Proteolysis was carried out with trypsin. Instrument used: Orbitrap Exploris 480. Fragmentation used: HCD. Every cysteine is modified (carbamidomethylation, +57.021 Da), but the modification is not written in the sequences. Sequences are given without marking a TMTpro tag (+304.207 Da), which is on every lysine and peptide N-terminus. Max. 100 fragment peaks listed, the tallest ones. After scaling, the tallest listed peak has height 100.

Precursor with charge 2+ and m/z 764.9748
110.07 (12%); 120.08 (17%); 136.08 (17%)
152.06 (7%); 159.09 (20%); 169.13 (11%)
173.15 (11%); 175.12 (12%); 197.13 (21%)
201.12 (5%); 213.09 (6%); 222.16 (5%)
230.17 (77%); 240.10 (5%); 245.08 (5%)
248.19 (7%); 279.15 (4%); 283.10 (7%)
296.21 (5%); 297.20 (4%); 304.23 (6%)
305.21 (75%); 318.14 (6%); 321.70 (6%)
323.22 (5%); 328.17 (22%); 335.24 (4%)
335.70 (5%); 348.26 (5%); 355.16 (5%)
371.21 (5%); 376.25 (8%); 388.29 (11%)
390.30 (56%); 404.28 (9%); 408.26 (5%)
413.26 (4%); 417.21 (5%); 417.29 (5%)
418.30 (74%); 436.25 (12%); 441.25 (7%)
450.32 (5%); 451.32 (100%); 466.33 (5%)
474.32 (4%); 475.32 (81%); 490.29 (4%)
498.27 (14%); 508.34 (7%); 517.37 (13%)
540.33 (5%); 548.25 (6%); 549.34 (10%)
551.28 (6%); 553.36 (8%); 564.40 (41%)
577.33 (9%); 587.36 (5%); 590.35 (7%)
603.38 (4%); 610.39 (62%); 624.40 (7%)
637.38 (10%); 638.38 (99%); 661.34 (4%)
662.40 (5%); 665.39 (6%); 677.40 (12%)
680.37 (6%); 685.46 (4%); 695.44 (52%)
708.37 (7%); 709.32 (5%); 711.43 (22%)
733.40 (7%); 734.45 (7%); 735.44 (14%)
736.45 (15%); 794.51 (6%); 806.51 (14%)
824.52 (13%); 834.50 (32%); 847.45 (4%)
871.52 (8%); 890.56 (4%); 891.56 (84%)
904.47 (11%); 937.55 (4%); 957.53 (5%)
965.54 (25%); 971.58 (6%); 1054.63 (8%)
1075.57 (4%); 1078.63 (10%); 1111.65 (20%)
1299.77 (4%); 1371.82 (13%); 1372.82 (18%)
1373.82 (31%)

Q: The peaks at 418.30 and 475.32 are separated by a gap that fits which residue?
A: The peaks are 57.02 apart, matching glycine (G) with residue mass 57.02.

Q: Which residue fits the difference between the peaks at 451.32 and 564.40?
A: Observed difference: 113.08. Matching residue: leucine or isoleucine (L/I). Residue mass: 113.08.

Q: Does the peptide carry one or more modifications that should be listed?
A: No reportable modification.

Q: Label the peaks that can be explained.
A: 451.32 y1; 564.40 y2; 695.44 y3; 794.51 y4; 891.56 y5; 1054.63 y6; 1111.65 y7; 418.30 b1; 475.32 b2; 638.38 b3; 735.44 b4; 834.50 b5; 965.54 b6; 1078.63 b7; 390.30 a1; 610.39 a3; 806.51 a5; 937.55 a6; 169.13 int PV-CO; 197.13 int PV; 318.14 int GYP; 328.17 int PVM; 417.21 int GYPV; 441.25 int PVMI; 136.08 imm. Y; 305.21 intact tag

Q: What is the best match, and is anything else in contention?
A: IGYPVMIK
Certainty: 99%
Another precursor seems to contribute: AVDEQGWEYSITIPPER (3+, m/z 765.39): 175.12 y1; 498.27 y4; 590.35 b3; 847.45 b5; 904.47 b6; 1075.57 y9